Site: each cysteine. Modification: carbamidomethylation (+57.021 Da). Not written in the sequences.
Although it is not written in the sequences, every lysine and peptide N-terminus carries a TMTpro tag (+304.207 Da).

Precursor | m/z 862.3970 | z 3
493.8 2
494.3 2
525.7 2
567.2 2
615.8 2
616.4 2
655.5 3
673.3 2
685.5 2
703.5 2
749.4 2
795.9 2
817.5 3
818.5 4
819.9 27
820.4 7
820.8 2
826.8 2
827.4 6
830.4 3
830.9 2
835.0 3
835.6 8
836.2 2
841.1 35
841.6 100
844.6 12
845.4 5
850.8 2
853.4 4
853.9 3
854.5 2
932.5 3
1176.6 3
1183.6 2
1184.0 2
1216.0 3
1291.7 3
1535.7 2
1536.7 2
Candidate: GIINDDEDDEDLM(ox)M(ox)ASGRPR
Chance of being right: 0.90
Formula: C97[13C]7H170N28[15N]2O42S2; Precursor error: -0.5 ppm; Share of listed intensity explained: 11%; From protein: WD repeat and HMG-box DNA-binding protein 1 (WDHD1, O75717); Protein positions: 352-371
Fragment annotation: 827.4 y14++, 818.5 y14-H2O++, 1176.6 b8, 817.5 b5, 932.5 b6, 1291.7 b9, 1536.7 b11 13C, 685.5 b4-NH3, 525.7 y9++, 1535.7 b11

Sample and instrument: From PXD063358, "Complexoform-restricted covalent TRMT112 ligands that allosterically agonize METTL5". The sample analysed here came from Homo sapiens. The sample: strain: Ramos; material: cells; extract: streptavidin enrichment of probe-labelled proteins (protein-directed ABPP); method: TMT multiplex, MS3, Orbitrap; multiplexed conditions: DMSO or competitors FWG-1A, FWG-1B, FWG-2A, FWG-2B (50 µM, 3 h) followed by alkyne probes FWG-3A, FWG-3B, FWG-4A, FWG-4B (10 µM, 1 h); fraction: 03. The proteins underwent trypsin digestion. Fragmented using CID. Low-resolution MS/MS; allow 0.5 m/z on fragment masses.